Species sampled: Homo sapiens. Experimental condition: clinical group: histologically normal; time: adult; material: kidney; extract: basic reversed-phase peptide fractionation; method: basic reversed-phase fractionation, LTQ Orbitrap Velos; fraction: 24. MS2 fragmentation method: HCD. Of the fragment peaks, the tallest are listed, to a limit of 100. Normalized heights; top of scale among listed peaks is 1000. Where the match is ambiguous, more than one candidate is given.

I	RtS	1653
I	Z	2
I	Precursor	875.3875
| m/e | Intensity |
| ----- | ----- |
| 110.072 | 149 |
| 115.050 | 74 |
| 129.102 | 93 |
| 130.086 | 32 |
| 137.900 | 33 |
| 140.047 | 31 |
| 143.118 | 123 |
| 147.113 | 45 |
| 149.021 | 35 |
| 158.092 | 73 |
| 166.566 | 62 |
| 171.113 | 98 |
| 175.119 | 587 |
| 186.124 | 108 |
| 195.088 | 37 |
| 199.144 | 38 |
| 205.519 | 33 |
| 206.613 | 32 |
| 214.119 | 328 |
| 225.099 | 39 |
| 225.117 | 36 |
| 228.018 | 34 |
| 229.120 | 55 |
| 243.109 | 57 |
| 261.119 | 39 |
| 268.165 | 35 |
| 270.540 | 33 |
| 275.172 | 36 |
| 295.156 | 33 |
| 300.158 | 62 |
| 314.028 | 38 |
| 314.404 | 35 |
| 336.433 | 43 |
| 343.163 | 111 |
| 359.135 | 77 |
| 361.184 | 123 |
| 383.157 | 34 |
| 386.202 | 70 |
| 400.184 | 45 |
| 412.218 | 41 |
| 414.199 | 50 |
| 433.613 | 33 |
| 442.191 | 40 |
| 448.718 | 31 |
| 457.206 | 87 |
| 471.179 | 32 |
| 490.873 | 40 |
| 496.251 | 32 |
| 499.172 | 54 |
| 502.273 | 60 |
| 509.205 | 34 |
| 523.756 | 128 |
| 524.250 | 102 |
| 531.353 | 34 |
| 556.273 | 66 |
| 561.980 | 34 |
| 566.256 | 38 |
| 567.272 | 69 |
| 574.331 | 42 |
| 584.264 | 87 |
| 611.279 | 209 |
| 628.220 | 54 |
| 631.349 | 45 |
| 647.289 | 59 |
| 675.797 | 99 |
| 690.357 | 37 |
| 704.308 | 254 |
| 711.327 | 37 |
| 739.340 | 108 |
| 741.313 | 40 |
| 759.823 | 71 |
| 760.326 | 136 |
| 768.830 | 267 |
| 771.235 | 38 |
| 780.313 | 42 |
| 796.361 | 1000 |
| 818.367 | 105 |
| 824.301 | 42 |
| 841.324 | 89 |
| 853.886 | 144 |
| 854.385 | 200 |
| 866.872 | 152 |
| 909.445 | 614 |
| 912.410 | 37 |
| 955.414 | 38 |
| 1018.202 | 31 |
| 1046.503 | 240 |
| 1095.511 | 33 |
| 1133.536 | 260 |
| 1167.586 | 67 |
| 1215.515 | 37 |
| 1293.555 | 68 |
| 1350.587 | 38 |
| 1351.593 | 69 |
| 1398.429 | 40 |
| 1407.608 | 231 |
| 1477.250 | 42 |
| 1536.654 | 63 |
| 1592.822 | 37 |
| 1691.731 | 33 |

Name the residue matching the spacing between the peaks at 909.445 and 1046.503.
The gap equals 137.058 and corresponds to histidine (H), which has a residue mass of 137.059.

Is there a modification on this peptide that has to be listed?
Reportable modification: yes; carbamylation on the N-terminus and carbamidomethylation on C6.

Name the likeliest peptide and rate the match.
[Carbamyl]-AVEGGC[Carbamidomethyl]SHLGQSYADR [near certain]

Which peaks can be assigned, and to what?
y7: 796.361
y8: 909.445
y1: 175.119
b2: 214.119
y14 2+: 768.830
y10: 1133.536
y13 2+: 704.308
y9: 1046.503
y13: 1407.608
y5: 611.279
prec-NH3 2+: 866.872
Imm-H: 110.072
y9 2+: 523.756
y3: 361.184
internal LG-CO: 143.118
b3: 343.163
a2: 186.124
y6: 739.340
y15 2+: 818.367
y4: 524.250
y12 2+: 675.797
internal LG: 171.113
b8: 841.324
b5: 457.206
b1: 115.050
y1-NH3: 158.092
y14-H2O 2+: 759.823
internal LGQS: 386.202
y10 2+: 567.272
y14: 1536.654
y11 2+: 647.289
internal VE: 229.120
b4: 400.184
internal SH: 225.099
y12: 1350.587

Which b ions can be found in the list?
b1, b2, b3, b4, b5 and b8.

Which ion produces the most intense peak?
The annotation at m/z 796.361 is y7, which stands for the last 7 residues (GQSYADR), charge 1+.